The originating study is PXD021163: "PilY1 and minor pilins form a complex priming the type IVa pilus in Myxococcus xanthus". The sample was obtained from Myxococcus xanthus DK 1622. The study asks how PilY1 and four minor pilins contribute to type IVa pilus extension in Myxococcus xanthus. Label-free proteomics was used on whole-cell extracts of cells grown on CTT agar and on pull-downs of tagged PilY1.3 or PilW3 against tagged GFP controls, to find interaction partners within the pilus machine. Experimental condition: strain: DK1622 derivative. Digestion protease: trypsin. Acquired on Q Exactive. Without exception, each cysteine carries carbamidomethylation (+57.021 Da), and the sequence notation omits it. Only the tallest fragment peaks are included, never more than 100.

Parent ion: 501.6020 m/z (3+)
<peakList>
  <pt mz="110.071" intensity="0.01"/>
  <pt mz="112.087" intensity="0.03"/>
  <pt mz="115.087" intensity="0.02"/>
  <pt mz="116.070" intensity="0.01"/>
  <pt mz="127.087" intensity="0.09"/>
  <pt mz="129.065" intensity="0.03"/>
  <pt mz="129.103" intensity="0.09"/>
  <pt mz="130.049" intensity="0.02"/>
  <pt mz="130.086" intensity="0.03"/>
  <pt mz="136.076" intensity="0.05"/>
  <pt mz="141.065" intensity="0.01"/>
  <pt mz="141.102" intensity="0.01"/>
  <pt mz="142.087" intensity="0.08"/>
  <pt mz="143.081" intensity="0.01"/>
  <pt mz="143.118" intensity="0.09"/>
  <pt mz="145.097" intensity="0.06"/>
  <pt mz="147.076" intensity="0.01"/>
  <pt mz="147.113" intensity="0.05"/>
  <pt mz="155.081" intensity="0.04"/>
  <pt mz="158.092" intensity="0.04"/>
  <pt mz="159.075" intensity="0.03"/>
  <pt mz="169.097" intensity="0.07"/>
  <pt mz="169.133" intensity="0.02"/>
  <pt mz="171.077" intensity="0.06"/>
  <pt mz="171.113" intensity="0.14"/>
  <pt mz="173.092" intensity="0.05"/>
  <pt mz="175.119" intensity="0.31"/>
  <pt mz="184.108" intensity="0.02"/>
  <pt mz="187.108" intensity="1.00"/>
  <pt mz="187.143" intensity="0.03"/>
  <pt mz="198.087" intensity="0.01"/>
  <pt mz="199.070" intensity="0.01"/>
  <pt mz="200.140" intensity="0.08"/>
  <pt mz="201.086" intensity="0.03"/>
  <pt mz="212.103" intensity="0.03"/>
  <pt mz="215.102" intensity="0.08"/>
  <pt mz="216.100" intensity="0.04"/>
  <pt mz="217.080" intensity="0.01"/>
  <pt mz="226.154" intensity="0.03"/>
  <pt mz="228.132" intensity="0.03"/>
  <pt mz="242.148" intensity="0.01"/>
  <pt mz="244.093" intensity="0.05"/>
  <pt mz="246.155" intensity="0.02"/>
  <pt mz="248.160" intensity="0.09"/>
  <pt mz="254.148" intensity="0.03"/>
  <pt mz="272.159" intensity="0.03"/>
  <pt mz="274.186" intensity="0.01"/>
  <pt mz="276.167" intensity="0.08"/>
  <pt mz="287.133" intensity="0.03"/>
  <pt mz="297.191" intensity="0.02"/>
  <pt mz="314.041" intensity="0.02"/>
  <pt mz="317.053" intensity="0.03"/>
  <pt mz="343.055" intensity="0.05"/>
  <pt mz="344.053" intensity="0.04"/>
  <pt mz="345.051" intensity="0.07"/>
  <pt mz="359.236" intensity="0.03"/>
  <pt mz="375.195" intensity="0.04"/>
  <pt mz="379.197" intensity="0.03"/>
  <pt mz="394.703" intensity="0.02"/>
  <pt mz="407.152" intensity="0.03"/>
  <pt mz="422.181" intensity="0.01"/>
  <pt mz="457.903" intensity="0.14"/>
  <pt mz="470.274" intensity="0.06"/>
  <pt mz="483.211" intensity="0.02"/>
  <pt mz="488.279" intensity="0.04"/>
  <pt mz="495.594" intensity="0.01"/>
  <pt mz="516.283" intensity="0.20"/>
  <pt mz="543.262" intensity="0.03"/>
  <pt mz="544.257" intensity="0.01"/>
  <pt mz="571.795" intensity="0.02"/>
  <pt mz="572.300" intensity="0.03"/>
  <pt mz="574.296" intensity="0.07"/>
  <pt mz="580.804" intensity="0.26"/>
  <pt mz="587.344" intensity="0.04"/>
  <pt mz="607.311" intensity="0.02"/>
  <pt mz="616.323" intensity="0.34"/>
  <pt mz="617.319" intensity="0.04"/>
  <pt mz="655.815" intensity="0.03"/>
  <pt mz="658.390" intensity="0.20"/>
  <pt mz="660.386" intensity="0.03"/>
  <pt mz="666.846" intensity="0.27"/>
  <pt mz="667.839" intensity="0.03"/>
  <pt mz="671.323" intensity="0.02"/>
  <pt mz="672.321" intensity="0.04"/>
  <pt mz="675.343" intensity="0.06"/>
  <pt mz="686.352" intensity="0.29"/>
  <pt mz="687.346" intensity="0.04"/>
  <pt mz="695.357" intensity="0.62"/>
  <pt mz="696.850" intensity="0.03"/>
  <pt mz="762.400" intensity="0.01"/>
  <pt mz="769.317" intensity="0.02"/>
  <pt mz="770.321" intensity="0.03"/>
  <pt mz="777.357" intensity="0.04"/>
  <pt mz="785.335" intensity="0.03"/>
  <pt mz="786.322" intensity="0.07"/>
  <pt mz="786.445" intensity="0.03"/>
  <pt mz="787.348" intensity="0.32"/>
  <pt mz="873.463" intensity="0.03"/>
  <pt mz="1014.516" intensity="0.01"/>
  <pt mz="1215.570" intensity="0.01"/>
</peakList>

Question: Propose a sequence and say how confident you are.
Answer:
1. LGTAESRLTAGAAER (very strong)

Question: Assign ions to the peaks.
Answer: 112.087 immonium R-NH3, 115.087 int. AA-CO, 129.065 int. AG, 141.065 int. GT-H2O, 143.081 int. AA, 143.118 a2, 145.097 int. TA-CO, 155.081 int. TA-H2O, 158.092 y1-NH3, 159.075 int. GT, 171.113 b2, 173.092 int. TA, 175.119 y1, 199.070 int. ES-H2O, 201.086 int. AE, 217.080 int. ES, 254.148 b3-H2O, 272.159 b3, 287.133 y2-NH3, 375.195 y3, 495.594 p-H2O+++, 516.283 y10++, 571.795 y11-H2O++, 574.296 y6, 580.804 y11++, 607.311 y12-H2O++, 616.323 y12++, 666.846 y13++, 675.343 y7, 686.352 y14-H2O++, 695.357 y14++